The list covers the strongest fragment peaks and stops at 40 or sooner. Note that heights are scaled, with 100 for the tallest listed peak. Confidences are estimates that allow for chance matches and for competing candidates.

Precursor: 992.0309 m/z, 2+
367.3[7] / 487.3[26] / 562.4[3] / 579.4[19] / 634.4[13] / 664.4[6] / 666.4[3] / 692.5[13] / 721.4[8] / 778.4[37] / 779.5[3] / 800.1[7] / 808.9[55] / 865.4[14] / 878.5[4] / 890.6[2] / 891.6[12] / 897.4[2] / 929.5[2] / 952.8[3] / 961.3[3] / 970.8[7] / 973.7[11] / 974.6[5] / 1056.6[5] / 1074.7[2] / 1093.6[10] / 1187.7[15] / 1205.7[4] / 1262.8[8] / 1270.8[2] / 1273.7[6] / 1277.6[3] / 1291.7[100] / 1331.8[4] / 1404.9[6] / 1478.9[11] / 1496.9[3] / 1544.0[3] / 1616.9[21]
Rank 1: (+26.02)-LNLPDLPTTTIGSFPQSR (confidence 0.80)
Identified fragments: 487.3 [y4]; 634.4 [y5]; 721.4 [y6]; 778.4 [y7]; 891.6 [y8]; 1093.6 [y10]; 1291.7 [y12]; 1404.9 [y13]; 1616.9 [y15]; 808.9 [y15(2+)]; 865.4 [y16(2+)]; 367.3 [b3]; 579.4 [b5]; 692.5 [b6]; 890.6 [b8]; 1205.7 [b11]; 1262.8 [b12]; 1496.9 [b14]; 1273.7 [y12-H2O]; 800.1 [y15-H2O(2+)]; 562.4 [b5-NH3]; 973.7 [b9-H2O]; 1074.7 [b10-H2O]; 1187.7 [b11-H2O]; 1331.8 [b13-H2O]; 1478.9 [b14-H2O]; 664.4 [a6]; 779.5 [y7+i]

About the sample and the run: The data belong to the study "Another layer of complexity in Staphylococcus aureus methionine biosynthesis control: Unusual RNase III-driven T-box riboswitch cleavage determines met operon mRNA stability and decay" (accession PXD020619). Sample origin: Staphylococcus aureus subsp. aureus str. Newman. Recorded for this sample: strain: Newman; material: cells; medium: chemically defined medium without methionine; treatment: methionine addition after methionine deprivation; dose: 10 mM methionine. Proteins were digested with trypsin. MS2 resolution: low (0.5 m/z tolerance).